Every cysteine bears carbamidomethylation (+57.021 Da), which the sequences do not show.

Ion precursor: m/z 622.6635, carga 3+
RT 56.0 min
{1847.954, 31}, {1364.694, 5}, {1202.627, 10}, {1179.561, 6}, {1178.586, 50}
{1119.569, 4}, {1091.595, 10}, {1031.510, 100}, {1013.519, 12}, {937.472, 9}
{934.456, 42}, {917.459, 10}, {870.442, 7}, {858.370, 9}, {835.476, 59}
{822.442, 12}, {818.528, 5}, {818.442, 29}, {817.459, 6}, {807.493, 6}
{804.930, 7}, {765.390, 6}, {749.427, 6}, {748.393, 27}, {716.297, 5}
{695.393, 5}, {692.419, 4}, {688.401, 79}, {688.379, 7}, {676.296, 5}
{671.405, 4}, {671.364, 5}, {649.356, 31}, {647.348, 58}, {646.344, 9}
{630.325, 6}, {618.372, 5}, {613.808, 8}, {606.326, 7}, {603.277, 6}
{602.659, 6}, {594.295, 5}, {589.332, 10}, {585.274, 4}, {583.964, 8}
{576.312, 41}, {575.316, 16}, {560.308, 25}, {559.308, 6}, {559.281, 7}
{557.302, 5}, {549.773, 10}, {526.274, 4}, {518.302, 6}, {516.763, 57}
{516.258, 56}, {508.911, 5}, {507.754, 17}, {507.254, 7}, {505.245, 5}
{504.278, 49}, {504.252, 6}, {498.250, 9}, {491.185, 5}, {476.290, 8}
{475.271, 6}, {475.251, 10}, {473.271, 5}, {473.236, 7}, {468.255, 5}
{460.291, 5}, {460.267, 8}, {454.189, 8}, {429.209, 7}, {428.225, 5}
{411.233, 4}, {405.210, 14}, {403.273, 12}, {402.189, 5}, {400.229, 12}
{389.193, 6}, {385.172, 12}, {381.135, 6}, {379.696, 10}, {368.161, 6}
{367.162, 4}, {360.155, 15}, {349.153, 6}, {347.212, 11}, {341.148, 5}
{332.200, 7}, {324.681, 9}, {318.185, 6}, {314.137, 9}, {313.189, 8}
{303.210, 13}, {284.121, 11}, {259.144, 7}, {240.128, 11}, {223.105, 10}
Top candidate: KEFVALFPDATATGDKR (prob. 99%)
Modified residues: none
Formula: C84H132N22O26
Mass error: +0.2 ppm
Protein's organism: Flavobacterium johnsoniae
Labelled peaks: y10 (1031.510); b6 (688.401); b7 (835.476); y6 (647.348); y10(2+)+i (516.763); y10(2+) (516.258); y11 (1178.586); b4 (504.278); y9 (934.456); y5 (576.312); b7-NH3 (818.442); y7 (748.393); y10-NH3(2+) (507.754); b5 (575.316); FPD internal (360.155); b3 (405.210); y2 (303.210); PDAT internal (385.172); y3-H2O (400.229); y10-H2O (1013.519); PDA internal (284.121); b11-NH3 (1202.627); y12(2+) (646.344); LFPD internal (473.236); y5-NH3 (559.281); y10-H2O(2+) (507.254); y15(2+) (804.930); y4 (475.271); y6-NH3 (630.325); b7-H2O (817.459); b5-H2O (557.302); b6-NH3 (671.364)

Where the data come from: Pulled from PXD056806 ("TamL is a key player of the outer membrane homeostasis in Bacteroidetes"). The sample was taken from Flavobacterium johnsoniae. Digestion of the proteins employed trypsin. Note that the instrument was timsTOF Pro.